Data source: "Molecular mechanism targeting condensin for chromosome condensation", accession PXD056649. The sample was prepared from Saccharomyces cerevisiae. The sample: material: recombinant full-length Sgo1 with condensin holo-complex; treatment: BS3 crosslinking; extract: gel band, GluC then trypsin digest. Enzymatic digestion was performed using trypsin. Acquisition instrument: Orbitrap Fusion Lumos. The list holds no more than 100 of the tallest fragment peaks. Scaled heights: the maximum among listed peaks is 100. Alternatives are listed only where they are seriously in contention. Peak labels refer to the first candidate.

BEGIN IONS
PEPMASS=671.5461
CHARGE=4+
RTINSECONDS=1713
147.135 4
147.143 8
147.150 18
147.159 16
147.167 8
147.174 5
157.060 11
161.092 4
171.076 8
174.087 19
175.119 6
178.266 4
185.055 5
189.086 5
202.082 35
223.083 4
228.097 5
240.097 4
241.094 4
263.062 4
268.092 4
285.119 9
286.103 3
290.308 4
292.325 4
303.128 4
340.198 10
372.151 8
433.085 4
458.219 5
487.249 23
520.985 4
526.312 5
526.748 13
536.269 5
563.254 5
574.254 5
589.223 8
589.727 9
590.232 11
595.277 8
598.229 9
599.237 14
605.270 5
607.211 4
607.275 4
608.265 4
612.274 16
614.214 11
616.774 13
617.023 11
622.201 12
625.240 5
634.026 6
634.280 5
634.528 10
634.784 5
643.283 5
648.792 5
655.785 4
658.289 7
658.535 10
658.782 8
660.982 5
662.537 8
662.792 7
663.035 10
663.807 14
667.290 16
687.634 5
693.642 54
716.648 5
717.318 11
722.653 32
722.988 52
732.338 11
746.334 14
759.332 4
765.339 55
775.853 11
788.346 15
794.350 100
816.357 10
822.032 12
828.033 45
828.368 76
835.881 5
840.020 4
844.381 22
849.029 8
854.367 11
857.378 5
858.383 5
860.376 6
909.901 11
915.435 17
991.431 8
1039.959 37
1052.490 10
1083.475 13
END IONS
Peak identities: 161.092 [internal-ST-CO], 171.076 [internal-ST-H2O], 174.087 [a2], 175.119 [y1], 185.055 [b2-NH3], 189.086 [internal-ST], 202.082 [b2], 285.119 [b3-H2O], 286.103 [b3-NH3], 303.128 [b3], 372.151 [b4-H2O], 458.219 [y8++], 526.748 [y9++], 536.269 [y4], 563.254 [y14+++], 595.277 [y10++], 663.807 [y11++], 667.290 [precursor-NH3++++], 693.642 [y17+++], 722.653 [y18+++], 722.988 [y18+++ isotope], 732.338 [y12++], 746.334 [y19+++], 765.339 [y20+++], 775.853 [y13++], 794.350 [y21+++], 828.033 [y22+++], 828.368 [y22+++ isotope], 844.381 [y14++], 909.901 [y15++], 915.435 [y8], 991.431 [y16++], 1039.959 [y17++], 1052.490 [y9], 1083.475 [y18++]
Plausible peptides:
1) NSTSGASPYMHSHHHHGQGHSHHR, 0.99
Modified residues: none | Elemental formula: C110H155N45O34S | Bonds covered: 17 of 23 | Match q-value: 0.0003 | Species: Saccharomyces cerevisiae